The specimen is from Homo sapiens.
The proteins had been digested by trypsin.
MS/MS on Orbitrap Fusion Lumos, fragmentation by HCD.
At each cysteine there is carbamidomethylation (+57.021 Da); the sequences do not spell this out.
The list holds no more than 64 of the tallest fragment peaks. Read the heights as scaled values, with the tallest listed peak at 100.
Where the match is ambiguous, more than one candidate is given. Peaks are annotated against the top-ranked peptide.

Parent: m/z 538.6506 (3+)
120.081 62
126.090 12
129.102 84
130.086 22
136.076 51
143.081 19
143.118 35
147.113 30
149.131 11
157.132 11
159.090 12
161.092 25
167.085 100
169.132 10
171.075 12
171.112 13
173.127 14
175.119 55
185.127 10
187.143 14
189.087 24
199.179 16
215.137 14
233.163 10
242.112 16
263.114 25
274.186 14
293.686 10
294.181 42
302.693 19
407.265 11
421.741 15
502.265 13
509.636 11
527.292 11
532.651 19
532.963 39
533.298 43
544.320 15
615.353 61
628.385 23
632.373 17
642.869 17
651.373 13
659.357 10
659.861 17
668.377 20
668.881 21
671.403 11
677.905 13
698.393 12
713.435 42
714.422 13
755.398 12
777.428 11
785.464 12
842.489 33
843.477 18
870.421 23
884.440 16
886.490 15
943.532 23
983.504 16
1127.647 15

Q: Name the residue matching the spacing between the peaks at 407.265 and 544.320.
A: The separation is 137.055, consistent with histidine (H) at residue mass 137.059.

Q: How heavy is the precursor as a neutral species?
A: 1612.930 Da, calculated as (m/z − 1.00728) × 3.

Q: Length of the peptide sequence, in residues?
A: A total of 16 residues.

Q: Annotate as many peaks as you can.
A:
mz,ion
129.102,y1-H2O
120.081,imm(F)
615.353,y5
294.181,y2
713.435,y14²⁺
842.489,y8
147.113,y1
161.092,a2
189.087,b2
628.385,y12²⁺
943.532,y9
130.086,y1-NH3
532.651,precursor-H2O³⁺
242.112,b3-H2O
544.320,y4
1127.647,y11
421.741,y8²⁺
886.490,b10
677.905,y13²⁺
171.075,b2-H2O
785.464,y7
527.292,y4-NH3
671.403,b7
509.636,y15³⁺
407.265,y3

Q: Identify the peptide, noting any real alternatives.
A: STAVKALTGGIAHLFK
Probability: 99%